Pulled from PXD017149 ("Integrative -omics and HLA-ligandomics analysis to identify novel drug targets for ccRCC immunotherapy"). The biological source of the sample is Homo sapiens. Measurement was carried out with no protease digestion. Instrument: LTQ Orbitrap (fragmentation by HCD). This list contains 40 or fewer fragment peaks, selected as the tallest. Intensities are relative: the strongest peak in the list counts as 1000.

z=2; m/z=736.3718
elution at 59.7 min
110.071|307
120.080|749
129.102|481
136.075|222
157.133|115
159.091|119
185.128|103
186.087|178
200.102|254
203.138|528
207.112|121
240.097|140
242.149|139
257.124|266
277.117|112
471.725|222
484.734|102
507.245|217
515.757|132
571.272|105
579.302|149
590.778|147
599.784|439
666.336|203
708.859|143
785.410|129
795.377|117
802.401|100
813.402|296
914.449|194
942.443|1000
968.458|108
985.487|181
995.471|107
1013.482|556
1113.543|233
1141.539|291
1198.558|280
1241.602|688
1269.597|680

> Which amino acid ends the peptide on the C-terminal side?
A, alanine.

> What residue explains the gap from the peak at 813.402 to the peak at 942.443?
Gap 129.041: glutamate (E), residue mass 129.043.

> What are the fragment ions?
y2 +LA 203.138 | b5 579.302 | b6 +S 666.336 | b7 +F 813.402 | b8 +E 942.443 | b8++ 471.725 | b9 +A 1013.482 | b9++ 507.245 | b10 +Q 1141.539 | b10++ 571.272 | b11 +G 1198.558 | b11++ 599.784 | b12 +A 1269.597 | y2-H2O 185.128 | b9-H2O 995.471 | b11-H2O++ 590.778 | a7 785.410 | a8 914.449 | a9 985.487 | a10 1113.543 | a12 1241.602 | int(QG) 186.087 | int(AQ) 200.102 | int(GAL) 242.149 | int(AQG) 257.124 | int(FE) 277.117 | immonium F 120.080

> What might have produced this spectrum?
* FGRFASFEAQGALA - 99%

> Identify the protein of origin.
HLA class II histocompatibility antigen, DR alpha chain (HLA-DRA, P01903), residues 73 to 86.

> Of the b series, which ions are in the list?
b5, b6, b7, b8, b9, b10, b11 and b12.